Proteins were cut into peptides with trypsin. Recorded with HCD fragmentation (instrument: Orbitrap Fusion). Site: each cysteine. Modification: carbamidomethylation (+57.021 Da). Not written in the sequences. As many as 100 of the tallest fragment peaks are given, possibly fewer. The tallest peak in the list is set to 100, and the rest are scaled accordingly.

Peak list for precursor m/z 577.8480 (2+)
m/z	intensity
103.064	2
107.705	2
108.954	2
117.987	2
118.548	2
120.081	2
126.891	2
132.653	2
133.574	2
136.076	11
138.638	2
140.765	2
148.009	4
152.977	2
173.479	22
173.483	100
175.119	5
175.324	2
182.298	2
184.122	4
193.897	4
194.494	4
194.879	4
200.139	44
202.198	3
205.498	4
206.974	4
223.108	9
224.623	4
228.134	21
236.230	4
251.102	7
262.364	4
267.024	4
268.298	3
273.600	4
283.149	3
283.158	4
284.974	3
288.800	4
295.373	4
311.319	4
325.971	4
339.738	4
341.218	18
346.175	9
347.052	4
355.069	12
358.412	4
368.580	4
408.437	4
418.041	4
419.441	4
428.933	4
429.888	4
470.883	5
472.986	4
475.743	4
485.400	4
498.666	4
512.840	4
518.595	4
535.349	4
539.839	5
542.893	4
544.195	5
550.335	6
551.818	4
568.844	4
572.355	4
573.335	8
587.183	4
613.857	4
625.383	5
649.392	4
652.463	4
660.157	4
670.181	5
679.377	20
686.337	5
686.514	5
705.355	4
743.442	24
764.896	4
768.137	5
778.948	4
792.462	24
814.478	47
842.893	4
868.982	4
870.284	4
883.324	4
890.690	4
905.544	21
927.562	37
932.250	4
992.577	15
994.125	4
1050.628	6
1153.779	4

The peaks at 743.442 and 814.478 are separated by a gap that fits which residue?
The observed gap, 71.036, agrees with the residue mass of alanine (A), 71.037.

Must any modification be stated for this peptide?
No modification to report.

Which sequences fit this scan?
- NLLAGLLEGVR (98%)

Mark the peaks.
175.119 y1 +R | 573.335 y5 | 743.442 y7 +GL | 814.478 y8 +A | 927.562 y9 +L | 228.134 b2 +NL | 341.218 b3 +L | 200.139 a2 | 568.844 precursor-H2O^2
Apparently also in the isolation window: YSLLEYVLR, 2+, precursor 578.32. Ions: 251.102 b2 | 550.335 y4 | 679.377 y5 | 792.462 y6 | 905.544 y7 | 992.577 y8